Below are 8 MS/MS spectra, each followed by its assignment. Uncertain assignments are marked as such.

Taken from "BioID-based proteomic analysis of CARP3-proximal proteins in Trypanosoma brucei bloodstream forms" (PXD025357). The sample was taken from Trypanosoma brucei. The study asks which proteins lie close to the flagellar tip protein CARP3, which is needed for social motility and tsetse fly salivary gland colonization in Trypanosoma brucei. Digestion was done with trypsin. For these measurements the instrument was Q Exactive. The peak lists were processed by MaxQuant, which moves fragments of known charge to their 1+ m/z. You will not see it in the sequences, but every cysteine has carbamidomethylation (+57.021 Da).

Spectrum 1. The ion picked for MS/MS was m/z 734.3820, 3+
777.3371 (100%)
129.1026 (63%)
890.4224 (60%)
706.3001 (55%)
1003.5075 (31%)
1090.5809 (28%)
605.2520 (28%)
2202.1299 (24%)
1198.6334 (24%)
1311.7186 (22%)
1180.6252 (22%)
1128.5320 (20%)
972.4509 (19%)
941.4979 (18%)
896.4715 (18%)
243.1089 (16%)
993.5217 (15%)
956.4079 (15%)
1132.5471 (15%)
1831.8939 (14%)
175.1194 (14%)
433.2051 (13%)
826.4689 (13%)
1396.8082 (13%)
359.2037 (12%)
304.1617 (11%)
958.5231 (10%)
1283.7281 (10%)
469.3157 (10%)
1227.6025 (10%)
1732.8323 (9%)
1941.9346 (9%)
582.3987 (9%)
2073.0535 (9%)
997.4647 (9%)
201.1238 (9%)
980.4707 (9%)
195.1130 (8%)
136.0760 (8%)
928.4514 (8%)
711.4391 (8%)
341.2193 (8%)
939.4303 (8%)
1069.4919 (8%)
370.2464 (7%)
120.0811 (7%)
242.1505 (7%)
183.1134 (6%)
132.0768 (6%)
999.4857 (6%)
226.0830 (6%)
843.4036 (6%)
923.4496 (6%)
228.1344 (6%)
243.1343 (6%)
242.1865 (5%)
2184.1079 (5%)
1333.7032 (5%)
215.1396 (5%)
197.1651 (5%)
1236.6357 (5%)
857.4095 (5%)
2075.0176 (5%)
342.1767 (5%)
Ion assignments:
175.1194 → y1
304.1617 → y2
433.2051 → y3
605.2520 → y5
706.3001 → y6
777.3371 → y7
890.4224 → y8
1003.5075 → y9
1132.5471 → y10
1732.8323 → y15
1831.8939 → y16
980.4707 → y17 2+
2073.0535 → y18
242.1865 → b2
370.2464 → b3
469.3157 → b4
582.3987 → b5
711.4391 → b6
826.4689 → b7
941.4979 → b8
1198.6334 → b10
1311.7186 → b11
1941.9346 → y17-H2O
1180.6252 → b10-H2O
1283.7281 → a11
215.1396 → LE-CO internal
228.1344 → QV internal
242.1505 → LQ internal
243.1343 → LE internal
341.2193 → LQV internal
Candidates, best first:
#1 KLQVLEDDKELLATGDEER	99%
Measured neutral mass: 2200.124 Da

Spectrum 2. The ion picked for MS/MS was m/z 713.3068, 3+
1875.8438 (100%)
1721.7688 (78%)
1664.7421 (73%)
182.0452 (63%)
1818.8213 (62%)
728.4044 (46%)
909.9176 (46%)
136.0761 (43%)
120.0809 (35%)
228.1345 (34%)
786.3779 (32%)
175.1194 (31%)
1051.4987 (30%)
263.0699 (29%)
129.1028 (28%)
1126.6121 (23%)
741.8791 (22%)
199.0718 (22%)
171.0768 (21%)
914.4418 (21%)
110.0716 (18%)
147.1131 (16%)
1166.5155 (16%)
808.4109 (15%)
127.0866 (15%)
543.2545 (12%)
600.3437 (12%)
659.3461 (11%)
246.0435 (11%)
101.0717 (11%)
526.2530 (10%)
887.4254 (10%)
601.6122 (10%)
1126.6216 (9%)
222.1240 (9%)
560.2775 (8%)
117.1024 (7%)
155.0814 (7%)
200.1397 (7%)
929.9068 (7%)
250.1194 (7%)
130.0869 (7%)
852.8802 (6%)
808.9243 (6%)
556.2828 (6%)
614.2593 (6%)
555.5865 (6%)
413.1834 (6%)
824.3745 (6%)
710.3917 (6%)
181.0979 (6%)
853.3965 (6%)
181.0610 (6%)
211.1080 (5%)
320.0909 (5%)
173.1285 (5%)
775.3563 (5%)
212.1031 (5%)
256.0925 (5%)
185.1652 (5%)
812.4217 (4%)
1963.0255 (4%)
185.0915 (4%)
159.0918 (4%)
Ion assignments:
175.1194 → y1
556.2828 → y4
786.3779 → y6
914.4418 → y7
1051.4987 → y8
526.2530 → y8 2+
1166.5155 → y9
1664.7421 → y13
1721.7688 → y14
1818.8213 → y15
909.9176 → y15 2+
1875.8438 → y16
263.0699 → b2
320.0909 → b3
775.3563 → y12-H2O 2+
824.3745 → y13-NH3 2+
852.8802 → y14-NH3 2+
929.9068 → y16-NH3 2+
199.0718 → b2-CH4SO
256.0925 → b3-CH4SO
127.0866 → GP-CO internal
155.0814 → GP internal
212.1031 → GPG internal
614.2593 → PCQID internal
101.0717 → imm. Q
110.0716 → imm. H
120.0809 → imm. F
Candidates, best first:
#1 DM[+15.9949]GPGPCQIDHQTEFSFR	99%
Measured neutral mass: 2136.899 Da

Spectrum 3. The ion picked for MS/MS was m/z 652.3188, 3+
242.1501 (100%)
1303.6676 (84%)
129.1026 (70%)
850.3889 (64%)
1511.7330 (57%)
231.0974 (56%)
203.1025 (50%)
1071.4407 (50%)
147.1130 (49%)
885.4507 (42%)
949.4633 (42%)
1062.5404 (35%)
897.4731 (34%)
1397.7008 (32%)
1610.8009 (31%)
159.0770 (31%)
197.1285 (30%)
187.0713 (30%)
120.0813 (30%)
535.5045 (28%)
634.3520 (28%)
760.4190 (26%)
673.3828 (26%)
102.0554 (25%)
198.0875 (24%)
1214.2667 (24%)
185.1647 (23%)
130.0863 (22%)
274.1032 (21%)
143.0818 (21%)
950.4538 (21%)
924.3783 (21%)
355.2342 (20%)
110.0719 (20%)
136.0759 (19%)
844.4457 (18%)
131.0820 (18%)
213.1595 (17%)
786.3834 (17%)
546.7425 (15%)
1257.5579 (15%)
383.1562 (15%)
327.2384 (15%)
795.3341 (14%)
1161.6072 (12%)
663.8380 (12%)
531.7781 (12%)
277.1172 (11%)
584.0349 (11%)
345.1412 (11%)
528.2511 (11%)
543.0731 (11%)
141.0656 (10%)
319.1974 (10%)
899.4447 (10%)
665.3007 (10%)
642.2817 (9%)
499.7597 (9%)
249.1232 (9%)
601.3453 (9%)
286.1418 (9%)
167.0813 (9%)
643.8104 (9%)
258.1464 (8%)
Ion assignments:
147.1130 → y1
319.1974 → y3
673.3828 → y7
760.4190 → y8
897.4731 → y9
663.8380 → y13 2+
1397.7008 → y14
1511.7330 → y15
1610.8009 → y16
159.0770 → b2
345.1412 → b4
129.1026 → y1-H2O
130.0863 → y1-NH3
141.0656 → b2-H2O
198.0875 → b3-H2O
131.0820 → a2
258.1464 → ASV internal
274.1032 → SGE internal
286.1418 → GEV internal
102.0554 → imm. E
110.0719 → imm. H
Candidates, best first:
#1 ASGEVNAESNVHSPASVTAK	99%
Measured neutral mass: 1953.935 Da

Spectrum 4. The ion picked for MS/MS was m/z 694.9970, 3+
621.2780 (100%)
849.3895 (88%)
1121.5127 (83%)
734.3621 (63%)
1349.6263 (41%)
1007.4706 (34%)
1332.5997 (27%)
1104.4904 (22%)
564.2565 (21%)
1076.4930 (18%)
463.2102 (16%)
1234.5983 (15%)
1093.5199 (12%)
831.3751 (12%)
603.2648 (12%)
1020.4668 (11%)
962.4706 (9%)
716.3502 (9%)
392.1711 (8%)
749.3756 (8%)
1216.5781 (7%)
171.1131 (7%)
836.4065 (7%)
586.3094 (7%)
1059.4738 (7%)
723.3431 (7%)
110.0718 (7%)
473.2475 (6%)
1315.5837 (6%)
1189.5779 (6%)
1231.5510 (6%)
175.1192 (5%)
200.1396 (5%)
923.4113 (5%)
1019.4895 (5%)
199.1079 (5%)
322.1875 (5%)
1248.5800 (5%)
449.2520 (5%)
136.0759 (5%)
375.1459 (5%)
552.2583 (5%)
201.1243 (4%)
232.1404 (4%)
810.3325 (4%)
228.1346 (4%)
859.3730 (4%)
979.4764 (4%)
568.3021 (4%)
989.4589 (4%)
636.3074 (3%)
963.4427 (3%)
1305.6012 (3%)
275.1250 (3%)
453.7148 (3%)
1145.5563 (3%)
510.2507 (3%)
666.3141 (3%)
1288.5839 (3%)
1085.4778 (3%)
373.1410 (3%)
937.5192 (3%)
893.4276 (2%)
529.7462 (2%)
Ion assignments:
175.1192 → y1
232.1404 → y2
392.1711 → y3
463.2102 → y4
564.2565 → y5
621.2780 → y6
734.3621 → y7
849.3895 → y8
962.4706 → y9
199.1079 → b2
449.2520 → b4
586.3094 → b5
749.3756 → b6
836.4065 → b7
893.4276 → b8
1007.4706 → b9
1121.5127 → b10
1234.5983 → b11
1349.6263 → b12
375.1459 → y3-NH3
603.2648 → y6-H2O
716.3502 → y7-H2O
831.3751 → y8-H2O
568.3021 → b5-H2O
989.4589 → b9-H2O
1104.4904 → b10-NH3
552.2583 → b10-H2O 2+
1216.5781 → b11-H2O
1332.5997 → b12-NH3
666.3141 → b12-H2O 2+
723.3431 → b13-NH3 2+
171.1131 → a2
979.4764 → a9
1093.5199 → a10
200.1396 → NL-CO internal
228.1346 → NL internal
275.1250 → HH internal
110.0718 → imm. H
136.0759 → imm. Y
Candidates, best first:
#1 TPIHHYSGNNLDLGTACGR	99%
Measured neutral mass: 2081.969 Da

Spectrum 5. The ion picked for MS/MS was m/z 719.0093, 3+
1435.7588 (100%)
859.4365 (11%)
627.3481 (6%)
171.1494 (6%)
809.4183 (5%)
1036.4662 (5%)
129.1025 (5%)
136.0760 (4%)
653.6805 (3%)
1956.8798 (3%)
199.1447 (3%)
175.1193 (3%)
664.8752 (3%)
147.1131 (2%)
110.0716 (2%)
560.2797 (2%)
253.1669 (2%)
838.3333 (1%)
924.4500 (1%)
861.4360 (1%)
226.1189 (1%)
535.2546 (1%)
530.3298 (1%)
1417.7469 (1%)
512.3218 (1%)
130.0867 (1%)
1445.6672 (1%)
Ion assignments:
147.1131 → y1
535.2546 → y5
859.4365 → y8
560.2797 → y10 2+
1445.6672 → y13
1956.8798 → y18
199.1447 → b2
1036.4662 → b10
129.1025 → y1-H2O
130.0867 → y1-NH3
171.1494 → a2
110.0716 → imm. H
136.0760 → imm. Y
Candidates, best first:
#1 VVSTADHPDNPYPQVAEGMK	90%
Measured neutral mass: 2154.006 Da

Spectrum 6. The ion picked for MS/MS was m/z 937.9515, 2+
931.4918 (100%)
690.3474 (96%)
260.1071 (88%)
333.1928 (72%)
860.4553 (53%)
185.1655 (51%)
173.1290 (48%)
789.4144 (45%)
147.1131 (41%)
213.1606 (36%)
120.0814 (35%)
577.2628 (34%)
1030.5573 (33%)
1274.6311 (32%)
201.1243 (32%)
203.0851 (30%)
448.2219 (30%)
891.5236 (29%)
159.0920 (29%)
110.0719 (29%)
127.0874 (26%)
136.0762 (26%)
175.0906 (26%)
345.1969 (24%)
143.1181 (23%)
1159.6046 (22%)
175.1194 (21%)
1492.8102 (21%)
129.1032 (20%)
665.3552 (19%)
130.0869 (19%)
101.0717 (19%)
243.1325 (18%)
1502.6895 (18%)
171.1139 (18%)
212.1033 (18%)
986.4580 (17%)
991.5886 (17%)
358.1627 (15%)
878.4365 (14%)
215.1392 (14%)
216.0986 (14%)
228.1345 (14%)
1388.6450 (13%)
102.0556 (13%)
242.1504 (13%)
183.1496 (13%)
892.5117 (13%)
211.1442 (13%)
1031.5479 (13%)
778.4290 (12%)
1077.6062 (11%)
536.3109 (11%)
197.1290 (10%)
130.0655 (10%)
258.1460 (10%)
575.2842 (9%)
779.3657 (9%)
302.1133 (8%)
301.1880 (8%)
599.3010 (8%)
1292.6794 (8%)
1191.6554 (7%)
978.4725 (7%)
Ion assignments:
147.1131 → y1
333.1928 → y2
448.2219 → y3
577.2628 → y4
690.3474 → y5
789.4144 → y6
860.4553 → y7
931.4918 → y8
1030.5573 → y9
1159.6046 → y10
1274.6311 → y11
203.0851 → b2
260.1071 → b3
129.1032 → y1-H2O
130.0869 → y1-NH3
175.0906 → a2
143.1181 → GL-CO internal
171.1139 → GL internal
185.1655 → VL-CO internal
213.1606 → VL internal
215.1392 → LE-CO internal
228.1345 → LN internal
242.1504 → VAA internal
243.1325 → LE internal
302.1133 → DW internal
358.1627 → LED internal
102.0556 → imm. E
159.0920 → imm. W
Candidates, best first:
#1 AMGLNNDEVAAVLEDWK	99%
Measured neutral mass: 1873.888 Da

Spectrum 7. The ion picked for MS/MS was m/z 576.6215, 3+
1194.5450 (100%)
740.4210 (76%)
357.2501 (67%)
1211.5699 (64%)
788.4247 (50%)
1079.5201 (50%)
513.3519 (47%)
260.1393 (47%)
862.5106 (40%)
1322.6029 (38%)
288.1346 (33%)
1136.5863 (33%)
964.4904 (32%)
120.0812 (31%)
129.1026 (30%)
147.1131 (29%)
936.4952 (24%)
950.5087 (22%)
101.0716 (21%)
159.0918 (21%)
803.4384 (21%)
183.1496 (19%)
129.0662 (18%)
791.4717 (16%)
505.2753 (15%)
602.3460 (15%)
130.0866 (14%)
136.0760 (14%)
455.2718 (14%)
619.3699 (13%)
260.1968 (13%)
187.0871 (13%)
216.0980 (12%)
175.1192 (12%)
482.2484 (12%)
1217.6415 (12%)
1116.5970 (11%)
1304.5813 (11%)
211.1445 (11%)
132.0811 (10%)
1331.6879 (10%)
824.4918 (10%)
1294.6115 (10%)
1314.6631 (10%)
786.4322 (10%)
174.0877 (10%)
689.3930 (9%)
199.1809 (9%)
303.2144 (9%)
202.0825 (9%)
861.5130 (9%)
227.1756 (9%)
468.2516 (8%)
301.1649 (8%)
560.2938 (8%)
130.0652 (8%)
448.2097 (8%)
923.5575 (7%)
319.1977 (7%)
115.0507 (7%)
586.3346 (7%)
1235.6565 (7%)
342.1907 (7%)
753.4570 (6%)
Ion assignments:
147.1131 → y1
303.2144 → y2
505.2753 → y4
689.3930 → y6
803.4384 → y7
950.5087 → y8
1136.5863 → y9
1235.6565 → y10
202.0825 → b2
129.1026 → y1-H2O
130.0866 → y1-NH3
1217.6415 → y10-H2O
174.0877 → a2
101.0716 → imm. Q
120.0812 → imm. F
136.0760 → imm. Y
159.0918 → imm. W
Candidates, best first:
#1 NSQYVWFNLASDRK	99%
Measured neutral mass: 1726.843 Da

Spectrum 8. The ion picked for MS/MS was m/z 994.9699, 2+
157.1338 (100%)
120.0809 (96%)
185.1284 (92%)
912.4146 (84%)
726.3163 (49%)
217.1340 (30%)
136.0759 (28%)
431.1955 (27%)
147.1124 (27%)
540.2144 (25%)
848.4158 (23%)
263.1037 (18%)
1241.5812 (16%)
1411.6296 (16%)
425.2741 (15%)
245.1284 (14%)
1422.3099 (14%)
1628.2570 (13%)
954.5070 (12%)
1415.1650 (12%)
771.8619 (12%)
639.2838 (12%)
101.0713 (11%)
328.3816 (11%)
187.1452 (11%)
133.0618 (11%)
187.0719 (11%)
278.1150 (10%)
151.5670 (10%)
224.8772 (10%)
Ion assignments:
147.1124 → y1
540.2144 → y4
639.2838 → y5
726.3163 → y6
912.4146 → y8
1241.5812 → y11
771.8619 → y14 2+
185.1284 → b2
848.4158 → y8-CH4SO
157.1338 → a2
187.0719 → GE internal
217.1340 → PF-CO internal
245.1284 → PF internal
263.1037 → FD internal
431.1955 → PFGE internal
120.0809 → imm. F
Candidates, best first:
#1 ALFDPFGETVSVSVM[+15.9949]MDK	45%
#2 ALFDPFGETVSVSVMM[+15.9949]DK	40%
The fragments leave the site open.
Measured neutral mass: 1987.925 Da